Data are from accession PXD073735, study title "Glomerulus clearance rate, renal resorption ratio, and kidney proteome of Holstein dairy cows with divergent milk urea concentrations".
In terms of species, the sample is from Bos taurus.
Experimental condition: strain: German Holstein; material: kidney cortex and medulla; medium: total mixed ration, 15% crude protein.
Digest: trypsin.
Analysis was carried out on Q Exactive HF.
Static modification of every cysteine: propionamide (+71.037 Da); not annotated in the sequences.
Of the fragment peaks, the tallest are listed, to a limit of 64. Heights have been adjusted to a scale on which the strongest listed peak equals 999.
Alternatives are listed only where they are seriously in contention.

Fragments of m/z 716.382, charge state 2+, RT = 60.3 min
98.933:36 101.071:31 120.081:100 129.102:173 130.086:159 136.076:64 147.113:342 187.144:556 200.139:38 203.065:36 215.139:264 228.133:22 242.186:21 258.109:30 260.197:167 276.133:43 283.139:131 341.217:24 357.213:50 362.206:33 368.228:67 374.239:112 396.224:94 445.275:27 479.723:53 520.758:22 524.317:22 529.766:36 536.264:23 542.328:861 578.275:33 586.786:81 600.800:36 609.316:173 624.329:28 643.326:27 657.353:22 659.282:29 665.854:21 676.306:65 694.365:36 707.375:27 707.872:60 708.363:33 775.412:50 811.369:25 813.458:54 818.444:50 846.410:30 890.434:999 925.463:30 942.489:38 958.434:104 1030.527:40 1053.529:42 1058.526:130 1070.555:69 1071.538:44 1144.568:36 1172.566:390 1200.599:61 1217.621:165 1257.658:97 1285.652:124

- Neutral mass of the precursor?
  (m/z − 1.00728) × 2 = 1430.749 Da.

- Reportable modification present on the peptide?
  The answer is no.

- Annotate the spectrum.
  147.113 (y(1)), 362.206 (y(4)), 1217.621 (y(11)), 609.316 (y(11)(2+)), 665.854 (y(12)(2+)), 215.139 (b(2)), 813.458 (b(7)), 942.489 (b(8)), 1070.555 (b(9)), 1285.652 (b(12)), 643.326 (b(12)(2+)), 129.102 (y(1)-H2O), 130.086 (y(1)-NH3), 1200.599 (y(11)-NH3), 600.800 (y(11)-NH3(2+)), 657.353 (y(12)-NH3(2+)), 925.463 (b(8)-NH3), 1053.529 (b(9)-NH3), 187.144 (a(2)), 1257.658 (a(12)), 707.375 (precursor-H2O(2+)), 707.872 (precursor-NH3(2+)), 357.213 (int(VKE)), 101.071 (Imm-Q)

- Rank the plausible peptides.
  TINAWVKEQTGGK
How sure: secure
Other contenders: none

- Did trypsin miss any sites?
  Number missed: 1, directly after K7.

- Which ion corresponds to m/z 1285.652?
  The peak at m/z 1285.652 is b(12): the first 12 residues (TINAWVKEQTGG), charge 1+.